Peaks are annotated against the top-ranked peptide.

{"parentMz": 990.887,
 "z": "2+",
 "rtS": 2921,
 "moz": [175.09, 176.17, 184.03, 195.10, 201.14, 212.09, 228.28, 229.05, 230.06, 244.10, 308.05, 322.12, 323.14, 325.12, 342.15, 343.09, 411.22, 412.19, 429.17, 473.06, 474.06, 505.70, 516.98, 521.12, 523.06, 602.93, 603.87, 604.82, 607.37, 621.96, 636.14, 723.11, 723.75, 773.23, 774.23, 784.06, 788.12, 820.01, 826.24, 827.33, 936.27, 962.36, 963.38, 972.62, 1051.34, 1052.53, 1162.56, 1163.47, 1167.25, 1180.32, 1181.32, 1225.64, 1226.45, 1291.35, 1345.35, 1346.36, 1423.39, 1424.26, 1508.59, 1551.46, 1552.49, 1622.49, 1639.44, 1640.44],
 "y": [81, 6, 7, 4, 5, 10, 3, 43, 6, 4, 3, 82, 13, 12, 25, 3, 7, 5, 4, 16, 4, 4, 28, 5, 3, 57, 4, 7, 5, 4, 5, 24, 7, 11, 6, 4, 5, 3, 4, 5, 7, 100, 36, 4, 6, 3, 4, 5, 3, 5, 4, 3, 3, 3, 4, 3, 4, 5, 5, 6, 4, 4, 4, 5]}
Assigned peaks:
- y1, 175.09
- y2, 322.12
- y3, 473.06
- y4, 636.14
- y5, 773.23
- y6, 936.27
- y7, 1051.34
- y10, 1423.39
- b2, 229.05
- b3, 342.15
- b4, 429.17
- b11, 1345.35
- b12, 1508.59
- y7-H2O++, 516.98
- y9-H2O, 1291.35
- y12-NH3, 1622.49
- b2-NH3, 212.09
- b3-NH3, 325.12
- b4-H2O, 411.22
- a2, 201.14
- y3 iso1, 474.06
- y5 iso1, 774.23
- y7 iso1, 1052.53
- b11 iso1, 1346.36
- y10 iso1, 1424.26
Putative peptide: NNLSENEEDYHYC[+47.9847]FR
Probability correct: 0.90
PTMs: trioxidation on C13; Formula: C82H113N23O33S; Calculated mass: 1979.7592 Da; Explained intensity: 50%; Precursor neutral mass: 1979.759 Da

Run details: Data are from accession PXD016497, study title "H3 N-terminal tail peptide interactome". In terms of species, the sample is from Xenopus laevis. Recorded for this sample: material: egg extract; extract: biotinylated H3.3 N-terminal tail peptide pull-down, streptavidin beads. enzyme=trypsin. Spectra were recorded on Orbitrap Fusion using HCD fragmentation. Fragments were measured at unit resolution, so match them within 0.5 m/z.